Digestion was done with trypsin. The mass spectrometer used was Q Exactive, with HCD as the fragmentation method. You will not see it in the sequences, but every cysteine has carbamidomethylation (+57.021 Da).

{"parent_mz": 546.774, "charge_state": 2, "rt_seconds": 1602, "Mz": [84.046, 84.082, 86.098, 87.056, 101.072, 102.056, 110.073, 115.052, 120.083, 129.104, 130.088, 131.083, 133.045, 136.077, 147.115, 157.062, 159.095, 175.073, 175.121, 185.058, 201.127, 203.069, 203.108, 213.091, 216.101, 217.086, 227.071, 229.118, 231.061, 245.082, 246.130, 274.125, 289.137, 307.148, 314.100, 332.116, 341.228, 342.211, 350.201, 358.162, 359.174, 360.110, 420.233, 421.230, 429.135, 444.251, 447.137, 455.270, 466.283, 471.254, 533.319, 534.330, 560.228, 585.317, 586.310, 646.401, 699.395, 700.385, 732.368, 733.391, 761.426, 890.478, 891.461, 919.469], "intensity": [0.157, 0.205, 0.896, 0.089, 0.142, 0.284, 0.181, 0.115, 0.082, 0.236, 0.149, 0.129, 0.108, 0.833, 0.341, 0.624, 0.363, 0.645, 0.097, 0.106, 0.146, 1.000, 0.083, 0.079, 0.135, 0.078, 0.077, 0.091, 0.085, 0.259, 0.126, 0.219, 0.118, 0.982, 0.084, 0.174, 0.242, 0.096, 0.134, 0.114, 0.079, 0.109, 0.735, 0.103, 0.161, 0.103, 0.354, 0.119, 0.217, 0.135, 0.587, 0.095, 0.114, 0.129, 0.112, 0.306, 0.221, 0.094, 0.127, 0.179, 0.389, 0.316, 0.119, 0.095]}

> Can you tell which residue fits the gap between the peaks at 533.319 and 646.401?
Measured gap 113.082 versus residue mass 113.084: a match to leucine or isoleucine (L/I).

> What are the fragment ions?
84.046 = E-H2O immonium, 84.082 = K-NH3 immonium, 86.098 = L/I immonium, 102.056 = E immonium, 129.104 = y1-H2O, 130.088 = y1-NH3, 133.045 = C(cam) immonium, 147.115 = y1, 175.073 = a2, 185.058 = b2-H2O, 203.069 = b2, 314.100 = b3-H2O, 332.116 = b3, 360.110 = int DED, 420.233 = y3, 429.135 = b4-H2O, 447.137 = b4, 471.254 = int EDIL, 533.319 = y4, 560.228 = b5, 646.401 = y5, 761.426 = y6, 890.478 = y7

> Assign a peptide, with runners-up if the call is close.
SDEDILCLK (prob. 90%) / SDEDILLCK (prob. 5%)
The peaks leave doubt about the order of one residue pair.

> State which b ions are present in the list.
b2, b3, b4 and b5.

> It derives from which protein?
Transcription elongation factor SPT6 (SUPT6H, Q7KZ85), residues 933 to 941.

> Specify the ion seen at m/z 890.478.
m/z 890.478 corresponds to y7, i.e. the last 7 residues (EDILCLK), charge 1+.

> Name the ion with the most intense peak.
m/z: 203.069 | Ion: b2 | Description: the first 2 residues (SD), charge 1+